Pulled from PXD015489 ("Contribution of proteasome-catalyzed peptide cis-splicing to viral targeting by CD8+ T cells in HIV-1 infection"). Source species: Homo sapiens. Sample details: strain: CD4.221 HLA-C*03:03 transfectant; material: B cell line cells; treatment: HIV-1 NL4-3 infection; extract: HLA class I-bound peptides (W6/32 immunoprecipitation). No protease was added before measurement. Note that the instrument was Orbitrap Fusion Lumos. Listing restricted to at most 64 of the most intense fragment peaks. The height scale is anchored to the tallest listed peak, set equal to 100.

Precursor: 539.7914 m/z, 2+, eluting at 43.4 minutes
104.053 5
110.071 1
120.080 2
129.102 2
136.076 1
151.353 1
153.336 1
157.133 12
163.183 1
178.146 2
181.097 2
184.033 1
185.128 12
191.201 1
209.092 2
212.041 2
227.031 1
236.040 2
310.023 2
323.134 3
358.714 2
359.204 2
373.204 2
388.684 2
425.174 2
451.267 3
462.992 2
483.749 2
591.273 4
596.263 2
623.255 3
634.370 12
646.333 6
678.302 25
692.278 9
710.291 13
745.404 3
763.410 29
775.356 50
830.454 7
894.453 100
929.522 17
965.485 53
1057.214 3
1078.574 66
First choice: LAMETRKVM - 0.99
Elemental formula: C45H83N13O13S2; Mass error: +0.7 ppm; Intensity explained: 67%; Protein match: VPS35 endosomal protein-sorting factor-like (VPS35L, Q7Z3J2); Protein positions: 681-689; Protein's organism: Homo sapiens; Observed mass: 1077.568 Da; Stretches of unproven order: T5-K7
Peak annotations: 104.053 [imm. M], 157.133 [a2], 185.128 [b2], 373.204 [y6-18^2], 634.370 [y5], 745.404 [y6-18], 763.410 [y6], 830.454 [b7], 894.453 [y7], 929.522 [b8], 965.485 [y8], 1078.574 [parent]